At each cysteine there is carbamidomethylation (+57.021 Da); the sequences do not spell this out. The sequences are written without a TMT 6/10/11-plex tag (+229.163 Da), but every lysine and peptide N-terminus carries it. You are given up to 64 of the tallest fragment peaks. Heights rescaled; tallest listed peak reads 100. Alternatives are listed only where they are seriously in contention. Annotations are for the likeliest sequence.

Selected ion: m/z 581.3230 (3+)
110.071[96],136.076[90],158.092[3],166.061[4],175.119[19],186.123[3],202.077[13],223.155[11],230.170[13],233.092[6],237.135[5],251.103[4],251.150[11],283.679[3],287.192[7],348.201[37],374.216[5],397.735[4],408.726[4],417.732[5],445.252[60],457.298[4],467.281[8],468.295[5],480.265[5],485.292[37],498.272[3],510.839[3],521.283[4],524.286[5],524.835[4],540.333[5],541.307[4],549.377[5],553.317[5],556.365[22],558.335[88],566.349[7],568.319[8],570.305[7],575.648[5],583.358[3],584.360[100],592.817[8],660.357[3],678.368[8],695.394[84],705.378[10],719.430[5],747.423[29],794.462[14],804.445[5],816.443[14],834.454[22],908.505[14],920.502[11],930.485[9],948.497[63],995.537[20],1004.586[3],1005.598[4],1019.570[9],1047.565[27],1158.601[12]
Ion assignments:
ion	m/z
imm H	110.071
imm Y	136.076
y1-NH3+	158.092
y1+	175.119
HL-CO internal	223.155
cleaved tag	230.170
YS-H2O internal	233.092
VH internal	237.135
YS internal	251.103
HL internal	251.150
b1+	287.192
y6++	348.201
y7++	397.735
y4+	445.252
a3+	457.298
b3-H2O+	467.281
b3+	485.292
y9++	498.272
y5-NH3+	541.307
a4+	556.365
y5+	558.335
b4-H2O+	566.349
parent-NH3+++	575.648
b4+	584.360
b9++	592.817
y6-NH3+	678.368
y6+	695.394
a5+	719.430
b5+	747.423
y7+	794.462
b6-H2O+	816.443
b6+	834.454
y8+	908.505
a7+	920.502
b7-H2O+	930.485
b7+	948.497
y9+	995.537
a8+	1019.570
b8+	1047.565
y10+	1158.601
Match: GPTVYSNVHLGNVR
Posterior probability: 0.99
Could also be: none close
Elemental formula: C74[13C]4H125N22[15N]O22; Precursor error: -0.1 ppm; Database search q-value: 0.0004; Neutral mass: 1740.947 Da; Order taken from the database: P2-T3, G11-V13

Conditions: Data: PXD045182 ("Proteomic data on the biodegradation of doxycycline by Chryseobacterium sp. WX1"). Source organism: Chryseobacterium sp. P567. Experimental condition: strain: WX1; material: cells; time: 24 h; medium: doxycycline degradation medium. Proteins were proteolysed with trypsin. The peptide ions were fragmented by HCD; the mass spectrometer was Orbitrap Exploris 480.